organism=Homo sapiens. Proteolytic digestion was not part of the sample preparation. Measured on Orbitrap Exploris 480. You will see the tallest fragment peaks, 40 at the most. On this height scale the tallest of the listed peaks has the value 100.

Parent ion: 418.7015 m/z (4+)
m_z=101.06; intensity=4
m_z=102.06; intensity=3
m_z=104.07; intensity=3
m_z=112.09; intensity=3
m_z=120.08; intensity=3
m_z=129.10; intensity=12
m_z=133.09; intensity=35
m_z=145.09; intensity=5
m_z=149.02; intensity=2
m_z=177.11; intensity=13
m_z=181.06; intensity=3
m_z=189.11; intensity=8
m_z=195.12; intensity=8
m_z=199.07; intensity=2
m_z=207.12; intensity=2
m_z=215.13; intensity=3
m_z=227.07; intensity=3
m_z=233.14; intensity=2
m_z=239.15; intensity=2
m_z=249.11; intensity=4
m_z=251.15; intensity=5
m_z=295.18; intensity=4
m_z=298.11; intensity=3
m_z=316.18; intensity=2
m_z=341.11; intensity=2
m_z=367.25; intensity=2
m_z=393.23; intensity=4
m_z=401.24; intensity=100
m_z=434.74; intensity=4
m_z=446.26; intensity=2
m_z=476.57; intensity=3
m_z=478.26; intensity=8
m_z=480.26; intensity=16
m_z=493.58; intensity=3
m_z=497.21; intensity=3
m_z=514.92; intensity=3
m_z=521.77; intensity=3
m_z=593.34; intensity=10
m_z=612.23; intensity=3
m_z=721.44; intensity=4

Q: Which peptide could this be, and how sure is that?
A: EDNRDSSM(ox)KLSFRA
Probability correct: 99%
Next best: n/a

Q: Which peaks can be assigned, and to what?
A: {"y(4)": 480.26, "y(5)": 593.34, "y(8)²⁺": 478.26, "y(7)²⁺": 434.74, "b(4)-H2O²⁺": 249.11, "y(3)": 393.23, "y(6)": 721.44, "a(1)": 102.06, "immonium R-NH3": 112.09, "b(5)-H2O": 612.23, "y(13)³⁺": 514.92, "immonium F": 120.08, "y(9)²⁺": 521.77, "b(4)-H2O": 497.21, "y(12)³⁺": 476.57, "b(2)-H2O": 227.07, "b(3)-H2O": 341.11, "y(8)-CH4SO²⁺": 446.26}

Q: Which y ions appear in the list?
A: y3, y4, y5, y6, y7, y8, y9, y12 and y13.